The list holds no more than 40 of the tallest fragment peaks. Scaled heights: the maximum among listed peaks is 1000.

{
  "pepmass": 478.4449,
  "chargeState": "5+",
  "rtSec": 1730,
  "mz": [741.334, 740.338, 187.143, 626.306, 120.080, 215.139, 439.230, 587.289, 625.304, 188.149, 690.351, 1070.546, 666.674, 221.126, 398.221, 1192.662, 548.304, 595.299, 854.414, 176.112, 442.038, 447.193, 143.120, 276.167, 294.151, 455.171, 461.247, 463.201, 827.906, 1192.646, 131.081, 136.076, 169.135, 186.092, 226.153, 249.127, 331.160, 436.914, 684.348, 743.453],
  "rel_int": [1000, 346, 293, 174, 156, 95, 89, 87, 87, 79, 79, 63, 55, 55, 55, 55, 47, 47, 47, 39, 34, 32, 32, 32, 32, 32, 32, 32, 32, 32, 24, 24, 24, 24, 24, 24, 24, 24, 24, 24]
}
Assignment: FTAATLEHGMHPPVSPKPEWR
Probability correct: 90%
Runners-up: none
Modified residues: none | Formula: C109H162N30O29S | Calculated mass: 2387.1845 Da | Precursor mass error: +1.5 ppm | Share of listed intensity explained: 23% | Bonds covered: 8 of 20 | Observed mass: 2387.188 Da
Fragment assignments: imm F 120.080, a2 221.126, b2 249.127, y4++ 294.151, y10+++ 398.221, internal-EHGM 455.171, y9++ 548.304, y4 587.289, y15+++ 595.299, y17+++ 666.674, y18+++ 690.351, y14++ 827.906, y19++ 1070.546, y10 1192.646

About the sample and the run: Material from Actinidia chinensis was analysed. Conditions of this sample: material: extracellular vesicles from pollen; treatment: germinated pollen; medium: germination medium (10% sucrose, boric acid, calcium nitrate). Peptides were generated by digestion with trypsin. Instrument: TripleTOF 6600.